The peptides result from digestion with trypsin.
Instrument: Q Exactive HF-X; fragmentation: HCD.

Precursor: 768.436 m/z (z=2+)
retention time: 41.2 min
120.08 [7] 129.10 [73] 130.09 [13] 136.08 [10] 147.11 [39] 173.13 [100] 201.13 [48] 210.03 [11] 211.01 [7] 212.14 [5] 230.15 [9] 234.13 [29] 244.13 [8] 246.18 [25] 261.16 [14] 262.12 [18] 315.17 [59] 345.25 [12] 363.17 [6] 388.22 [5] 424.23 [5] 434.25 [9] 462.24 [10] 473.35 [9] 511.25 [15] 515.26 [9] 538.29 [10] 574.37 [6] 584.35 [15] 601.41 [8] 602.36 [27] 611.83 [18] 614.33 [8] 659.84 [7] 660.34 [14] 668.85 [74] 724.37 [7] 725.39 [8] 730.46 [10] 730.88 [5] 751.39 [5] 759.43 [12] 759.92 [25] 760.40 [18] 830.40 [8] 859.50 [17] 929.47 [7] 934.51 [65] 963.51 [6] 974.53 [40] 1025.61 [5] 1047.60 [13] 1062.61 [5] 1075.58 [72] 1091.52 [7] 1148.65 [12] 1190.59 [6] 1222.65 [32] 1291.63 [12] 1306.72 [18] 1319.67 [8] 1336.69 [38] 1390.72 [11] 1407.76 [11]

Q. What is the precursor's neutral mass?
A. (m/z − 1.00728) × 2 = 1534.857 Da.

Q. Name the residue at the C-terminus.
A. Lysine, K.

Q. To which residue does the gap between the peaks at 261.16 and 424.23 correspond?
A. Measured gap 163.07 versus residue mass 163.06: a match to tyrosine (Y).

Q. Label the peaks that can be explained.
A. 129.10 = y1-H2O, 934.51 = y8, 147.11 = y1, 602.36 = b6, 759.92 = parent-NH3^2, 1306.72 = y12, 584.35 = b6-H2O, 511.25 = y4, 261.16 = y2, 130.09 = y1-NH3, 1047.60 = y9, 1148.65 = y10, 759.43 = parent-H2O^2, 1407.76 = y13, 136.08 = imm(Y), 230.15 = b2, 244.13 = y2-NH3, 724.37 = y6, 574.37 = a6, 1025.61 = b10, 388.22 = b4, 212.14 = b2-H2O, 424.23 = y3

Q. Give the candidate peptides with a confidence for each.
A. KTSATLPINVSYNK
Est. probability: 99%
Not ruled out: nothing close
Probable second peptide in the scan: SINFTDEEQKVVK (2+, m/z 768.91): 201.13 = b2, 246.18 = y2, 315.17 = b3, 345.25 = y3, 462.24 = b4, 473.35 = y4, 601.41 = y5, 859.50 = y7, 974.53 = y8, 1075.58 = y9, 1222.65 = y10, 1291.63 = b11, 1336.69 = y11